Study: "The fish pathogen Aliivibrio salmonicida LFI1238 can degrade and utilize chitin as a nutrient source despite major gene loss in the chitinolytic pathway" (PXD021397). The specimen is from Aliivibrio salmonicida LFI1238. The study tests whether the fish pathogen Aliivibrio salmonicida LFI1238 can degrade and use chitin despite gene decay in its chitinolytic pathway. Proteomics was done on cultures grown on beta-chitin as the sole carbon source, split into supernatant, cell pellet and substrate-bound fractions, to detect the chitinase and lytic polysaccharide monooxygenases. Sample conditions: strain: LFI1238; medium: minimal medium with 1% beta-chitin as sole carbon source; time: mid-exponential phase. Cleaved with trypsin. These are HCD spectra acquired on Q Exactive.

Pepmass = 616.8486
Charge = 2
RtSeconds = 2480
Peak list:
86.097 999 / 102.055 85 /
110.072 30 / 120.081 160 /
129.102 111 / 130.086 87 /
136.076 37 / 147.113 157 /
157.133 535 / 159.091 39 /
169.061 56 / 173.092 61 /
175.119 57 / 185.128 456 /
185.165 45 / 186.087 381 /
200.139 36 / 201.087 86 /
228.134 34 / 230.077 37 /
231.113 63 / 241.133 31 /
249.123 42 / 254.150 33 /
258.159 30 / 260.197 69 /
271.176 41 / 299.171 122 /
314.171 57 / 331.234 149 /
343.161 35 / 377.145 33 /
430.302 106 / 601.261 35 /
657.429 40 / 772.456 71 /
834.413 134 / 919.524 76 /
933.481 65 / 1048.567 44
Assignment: LAEFDNIVALK, probability 99%
Modifications: none
Chemical formula: C57H93N13O17
Calculated monoisotopic mass: 1231.6812 Da
Error: +1.1 ppm
Explained intensity: 74%
Bond coverage: 8 of 10
From protein: 4-hydroxy-tetrahydrodipicolinate synthase (dapA, B6EJT2)
Location: 151-161
Species: Aliivibrio salmonicida
Observed mass: 1231.683 Da
Residues whose order the peaks leave open: L1-A2, N6-I7
Matched peaks:
L/I immonium	86.097
a2	157.133
b2	185.128
F immonium	120.081
y1	147.113
y3	331.234
y1-H2O	129.102
y4	430.302
y1-NH3	130.086
internal AE	201.087
E immonium	102.055
y8	919.524
y7	772.456
y2	260.197
internal AE-CO	173.092
b3	314.171
y9	1048.567
y6	657.429
internal DN	230.077
internal NI-CO	200.139
internal DNI	343.161
internal NI	228.134
internal FDN	377.145